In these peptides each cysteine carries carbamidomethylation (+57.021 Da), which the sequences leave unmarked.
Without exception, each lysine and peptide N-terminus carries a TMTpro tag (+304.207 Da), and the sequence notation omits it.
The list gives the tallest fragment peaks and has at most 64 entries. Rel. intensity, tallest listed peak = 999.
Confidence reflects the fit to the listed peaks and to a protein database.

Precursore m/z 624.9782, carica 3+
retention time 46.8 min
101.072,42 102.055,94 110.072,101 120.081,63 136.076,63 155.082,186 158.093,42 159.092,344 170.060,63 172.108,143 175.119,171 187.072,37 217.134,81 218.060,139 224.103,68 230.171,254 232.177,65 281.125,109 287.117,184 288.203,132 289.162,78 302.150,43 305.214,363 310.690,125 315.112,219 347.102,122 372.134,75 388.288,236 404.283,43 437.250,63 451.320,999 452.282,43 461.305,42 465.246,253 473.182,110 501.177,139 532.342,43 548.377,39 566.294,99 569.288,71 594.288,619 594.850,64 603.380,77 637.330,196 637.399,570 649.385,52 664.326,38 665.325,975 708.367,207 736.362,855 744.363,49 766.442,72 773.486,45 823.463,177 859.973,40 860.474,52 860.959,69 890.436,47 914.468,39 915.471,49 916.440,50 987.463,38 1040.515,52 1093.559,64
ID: CEAAPGCGEWK
Certainty: 99%
Modifications: only the fixed ones; Chemical formula: C68[13C]14H127N17[15N]4O24S2; Calculated mass: 1871.9155 Da; Precursor error: -1.5 ppm; Backbone bonds with an ion: 10 of 10; Precursor neutral mass: 1871.913 Da; Order not shown by the fragments: none
Ion assignments: E immonium 102.055, internal PG 155.082, W immonium 159.092, internal GE 187.072, internal GC 218.060, intact tag 305.214, y2-NH3²⁺ 310.690, internal PGC 315.112, internal CGE 347.102, internal PGCG 372.134, a1 437.250, y1 451.320, b1 465.246, internal PGCGE 501.177, a2 566.294, y7²⁺ 569.288, b2 594.288, a3 637.330, y2 637.399, b3 665.325, a4 708.367, b4 736.362, y3 766.442, y4 823.463, b6 890.436, y6 1040.515

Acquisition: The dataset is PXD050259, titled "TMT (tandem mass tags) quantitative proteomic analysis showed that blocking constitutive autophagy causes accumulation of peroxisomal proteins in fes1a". Sample organism: Arabidopsis thaliana. The digest was prepared with trypsin. Fragmentation: HCD; instrument: Q Exactive HF.